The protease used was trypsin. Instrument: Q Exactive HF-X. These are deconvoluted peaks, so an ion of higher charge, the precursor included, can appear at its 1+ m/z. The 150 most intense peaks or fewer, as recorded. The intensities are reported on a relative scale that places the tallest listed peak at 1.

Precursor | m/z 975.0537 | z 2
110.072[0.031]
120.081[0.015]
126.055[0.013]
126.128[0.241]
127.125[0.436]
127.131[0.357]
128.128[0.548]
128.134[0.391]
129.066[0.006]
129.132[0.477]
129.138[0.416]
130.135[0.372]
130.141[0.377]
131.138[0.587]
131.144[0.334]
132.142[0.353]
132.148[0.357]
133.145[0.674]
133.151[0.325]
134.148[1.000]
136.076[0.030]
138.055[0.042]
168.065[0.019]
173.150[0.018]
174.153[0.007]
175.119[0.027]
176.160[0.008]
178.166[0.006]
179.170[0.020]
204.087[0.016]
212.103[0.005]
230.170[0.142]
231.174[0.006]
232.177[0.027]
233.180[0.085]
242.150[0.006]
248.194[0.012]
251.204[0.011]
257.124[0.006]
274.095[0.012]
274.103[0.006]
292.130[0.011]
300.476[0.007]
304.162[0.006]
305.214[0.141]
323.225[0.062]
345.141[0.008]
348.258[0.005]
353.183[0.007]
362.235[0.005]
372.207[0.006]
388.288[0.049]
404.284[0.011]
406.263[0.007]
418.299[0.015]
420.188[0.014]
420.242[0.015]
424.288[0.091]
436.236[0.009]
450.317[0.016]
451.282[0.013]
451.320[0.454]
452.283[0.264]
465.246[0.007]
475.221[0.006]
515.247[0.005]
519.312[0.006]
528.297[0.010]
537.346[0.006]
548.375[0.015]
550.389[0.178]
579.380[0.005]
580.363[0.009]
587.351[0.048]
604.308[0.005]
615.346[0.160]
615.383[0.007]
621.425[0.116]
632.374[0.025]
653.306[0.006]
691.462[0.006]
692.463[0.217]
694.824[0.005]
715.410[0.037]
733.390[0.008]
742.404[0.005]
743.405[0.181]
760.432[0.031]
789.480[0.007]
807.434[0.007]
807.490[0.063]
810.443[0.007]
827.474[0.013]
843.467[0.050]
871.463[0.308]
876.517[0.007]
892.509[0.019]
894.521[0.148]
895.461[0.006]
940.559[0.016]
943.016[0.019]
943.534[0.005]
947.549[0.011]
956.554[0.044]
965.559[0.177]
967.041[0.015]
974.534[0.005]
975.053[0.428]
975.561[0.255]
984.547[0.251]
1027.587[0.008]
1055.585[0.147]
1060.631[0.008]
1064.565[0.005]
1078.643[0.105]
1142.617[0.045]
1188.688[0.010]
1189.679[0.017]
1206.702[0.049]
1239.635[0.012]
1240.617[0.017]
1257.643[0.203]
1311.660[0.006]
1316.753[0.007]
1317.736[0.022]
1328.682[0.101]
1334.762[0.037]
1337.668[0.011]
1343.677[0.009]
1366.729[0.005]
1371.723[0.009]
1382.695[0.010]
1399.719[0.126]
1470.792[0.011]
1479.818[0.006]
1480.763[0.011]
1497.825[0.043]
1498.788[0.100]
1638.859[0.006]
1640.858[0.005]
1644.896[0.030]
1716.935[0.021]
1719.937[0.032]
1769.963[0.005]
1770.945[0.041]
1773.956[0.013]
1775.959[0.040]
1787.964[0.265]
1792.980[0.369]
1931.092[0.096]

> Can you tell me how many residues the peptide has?
It contains 12 residues.

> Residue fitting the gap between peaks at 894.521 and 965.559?
The step is 71.038; alanine (A) has residue mass 71.037 and matches it.

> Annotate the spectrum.
120.081  imm. F
126.128  reporter
127.125  reporter
127.131  reporter
128.128  reporter
128.134  reporter
129.132  reporter
129.138  reporter
130.135  reporter
130.141  reporter
131.138  reporter
131.144  reporter
132.142  reporter
132.148  reporter
133.145  reporter
133.151  reporter
134.148  reporter
136.076  imm. Y
242.150  internal QI
257.124  internal QQ
274.103  internal ASD
292.130  internal YQ
305.214  cleaved tag
345.141  internal ASDA
420.188  internal YQQ
424.288  a(1)
451.320  y(1)
452.283  b(1)
550.389  y(2)
587.351  a(2)
615.346  b(2)
621.425  y(3)
692.463  y(4)
715.410  a(3)
743.405  b(3)
789.480  y(5)-H2O
807.490  y(5)
843.467  a(4)
871.463  b(4)
876.517  y(6)-H2O
894.521  y(6)
947.549  y(7)-H2O
956.554  a(5)
965.559  y(7)
975.053  precursor(2+)
975.561  precursor(2+) isotope
984.547  b(5)
1027.587  a(6)
1055.585  b(6)
1060.631  y(8)-H2O
1078.643  y(8)
1142.617  b(7)
1188.688  y(9)-H2O
1189.679  y(9)-NH3
1206.702  y(9)
1239.635  b(8)-H2O
1240.617  b(8)-NH3
1257.643  b(8)
1311.660  b(9)-NH3
1316.753  y(10)-H2O
1317.736  y(10)-NH3
1328.682  b(9)
1334.762  y(10)
1371.723  a(10)
1382.695  b(10)-NH3
1399.719  b(10)
1470.792  a(11)
1479.818  y(11)-H2O
1480.763  b(11)-H2O
1497.825  y(11)
1498.788  b(11)

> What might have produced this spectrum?
  [TMTpro]-FYQQIASDAAVK[TMTpro] - 99%

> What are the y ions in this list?
y1, y2, y3, y4, y5, y6, y7, y8, y9, y10 and y11.

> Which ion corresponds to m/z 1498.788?
The identity of the m/z 1498.788 peak is b(11): the first 11 residues (FYQQIASDAAV), charge 1+.

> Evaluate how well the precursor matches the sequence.
Calculated m/z 975.0530 implies an error of +0.7 ppm.

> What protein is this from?
Alpha-1-antitrypsin-like isoform X1 (LOC103056874, A0A9F5IM52), residues 85 to 96.